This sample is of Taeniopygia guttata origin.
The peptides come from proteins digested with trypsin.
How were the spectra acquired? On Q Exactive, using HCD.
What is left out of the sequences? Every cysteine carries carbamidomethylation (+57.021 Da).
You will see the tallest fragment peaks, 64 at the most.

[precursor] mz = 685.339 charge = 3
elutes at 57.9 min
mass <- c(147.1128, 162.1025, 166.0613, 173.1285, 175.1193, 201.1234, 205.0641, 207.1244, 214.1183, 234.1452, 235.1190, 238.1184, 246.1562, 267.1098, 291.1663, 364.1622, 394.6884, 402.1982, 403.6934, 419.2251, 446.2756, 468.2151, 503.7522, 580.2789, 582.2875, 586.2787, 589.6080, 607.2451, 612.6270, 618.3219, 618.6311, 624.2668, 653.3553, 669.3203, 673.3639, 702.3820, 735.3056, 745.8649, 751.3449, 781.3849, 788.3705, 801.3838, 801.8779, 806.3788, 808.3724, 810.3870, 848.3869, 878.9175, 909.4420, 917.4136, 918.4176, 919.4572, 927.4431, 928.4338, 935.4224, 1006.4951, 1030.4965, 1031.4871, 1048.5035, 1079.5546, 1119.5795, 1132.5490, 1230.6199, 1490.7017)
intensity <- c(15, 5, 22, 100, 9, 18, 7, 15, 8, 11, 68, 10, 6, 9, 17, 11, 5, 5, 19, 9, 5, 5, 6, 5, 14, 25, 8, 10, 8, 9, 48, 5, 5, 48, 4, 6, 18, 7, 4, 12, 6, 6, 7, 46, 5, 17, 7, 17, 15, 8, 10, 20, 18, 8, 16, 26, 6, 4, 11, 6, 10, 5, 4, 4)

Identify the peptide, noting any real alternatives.
SLPHENEQLSLHSYQGSK
Confidence: 99%

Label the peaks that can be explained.
147.1128 → y1
173.1285 → a2
201.1234 → b2
207.1244 → internal PH-CO
234.1452 → y2
235.1190 → internal PH
267.1098 → internal HE
291.1663 → y3
364.1622 → internal PHE
394.6884 → y7-H2O(2+)
402.1982 → y4-NH3
403.6934 → y7(2+)
419.2251 → y4
468.2151 → b8(2+)
503.7522 → y9(2+)
582.2875 → y5
586.2787 → y15(3+)
607.2451 → internal PHENE
618.6311 → y16(3+)
669.3203 → y6
735.3056 → internal PHENEQ
745.8649 → y13(2+)
788.3705 → y7-H2O
801.3838 → y14-H2O(2+)
801.8779 → y14-NH3(2+)
806.3788 → y7
810.3870 → y14(2+)
878.9175 → y15(2+)
917.4136 → b8-H2O
918.4176 → b8-H2O iso1
919.4572 → y8
927.4431 → y16(2+)
935.4224 → b8
1006.4951 → y9
1030.4965 → b9-H2O
1031.4871 → b9-NH3
1048.5035 → b9
1119.5795 → y10
1230.6199 → b11-H2O